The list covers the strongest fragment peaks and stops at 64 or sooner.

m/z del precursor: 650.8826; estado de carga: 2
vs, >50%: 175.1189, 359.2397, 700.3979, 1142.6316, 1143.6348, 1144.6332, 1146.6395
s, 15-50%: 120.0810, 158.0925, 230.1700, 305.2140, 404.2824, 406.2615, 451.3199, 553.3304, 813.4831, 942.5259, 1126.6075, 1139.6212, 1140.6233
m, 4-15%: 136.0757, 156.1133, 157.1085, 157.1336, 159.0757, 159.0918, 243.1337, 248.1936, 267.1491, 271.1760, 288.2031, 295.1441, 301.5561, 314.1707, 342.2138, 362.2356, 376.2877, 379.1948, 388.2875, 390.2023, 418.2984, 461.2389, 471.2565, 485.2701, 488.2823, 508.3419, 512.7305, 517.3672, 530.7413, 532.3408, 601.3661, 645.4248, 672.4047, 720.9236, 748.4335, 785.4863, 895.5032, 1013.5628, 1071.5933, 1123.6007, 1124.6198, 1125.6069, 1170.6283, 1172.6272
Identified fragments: 175.1189 [y1]; 359.2397 [y3]; 700.3979 [b3]; 120.0810 [F immonium]; 553.3304 [b2]; 305.2140 [intact tag]; 406.2615 [b1]; 813.4831 [b4]; 942.5259 [b5]; 158.0925 [y1-NH3]; 672.4047 [a3]; 271.1760 [y2-NH3]; 1013.5628 [b6]; 288.2031 [y2]; 295.1441 [internal FF]; 461.2389 [internal FLEA]; 342.2138 [y3-NH3]; 243.1337 [internal LE]; 314.1707 [internal LEA]; 748.4335 [y6]; 390.2023 [internal FLE]; 471.2565 [y4-NH3]; 785.4863 [a4]; 267.1491 [internal FF-CO]; 488.2823 [y4]; 895.5032 [y7]; 601.3661 [y5]; 157.1085 [y1-H2O]
Potential peptides:
1. (tmtpro)-TFFLEALR: high, 99%
Molecular formula: C56[13C]7H98N12[15N]2O15 | Calculated mass: 1299.7512 Da | Error: -0.4 ppm | Matched intensity: 48% | From protein: Haloacid dehalogenase-like hydrolase domain-containing protein 2 (Hdhd2, Q6AYR6) | Measured neutral mass: 1299.751 Da | Order taken from the database: none

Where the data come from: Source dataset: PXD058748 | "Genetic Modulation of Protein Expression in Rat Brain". The sample was prepared from Rattus norvegicus. Sample details: material: whole brain. Protease for the digest: trypsin. Mass spectrometer: Orbitrap Fusion. Fragmentation method: HCD.